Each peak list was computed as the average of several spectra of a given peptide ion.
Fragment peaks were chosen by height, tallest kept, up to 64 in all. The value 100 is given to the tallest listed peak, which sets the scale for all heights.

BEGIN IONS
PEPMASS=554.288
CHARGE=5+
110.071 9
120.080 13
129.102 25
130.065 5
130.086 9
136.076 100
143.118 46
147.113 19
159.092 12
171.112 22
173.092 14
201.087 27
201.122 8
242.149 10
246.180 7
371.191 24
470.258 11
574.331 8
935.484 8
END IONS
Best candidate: AVAEVYASSDAHEKFVKDFVAAWVK
Estimated probability: 0.90
Elemental formula: C129H191N31O37
Theoretical neutral mass: 2766.4017 Da
Matched intensity: 97%
Backbone bonds with an ion: 8 of 24
Fragment annotation: [(110.071, "imm. H"), (120.080, "imm. F"), (129.102, "y(1)-H2O"), (130.086, "y(1)-NH3"), (136.076, "imm. Y"), (143.118, "a(2)"), (147.113, "y(1)"), (159.092, "imm. W"), (171.112, "b(2)"), (173.092, "int(AE-CO)"), (201.087, "int(AE)"), (242.149, "b(3)"), (246.180, "y(2)"), (371.191, "b(4)"), (470.258, "b(5)"), (574.331, "y(5)"), (935.484, "y(8)")]

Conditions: Sample species: Escherichia coli. Precursor fragmentation: HCD.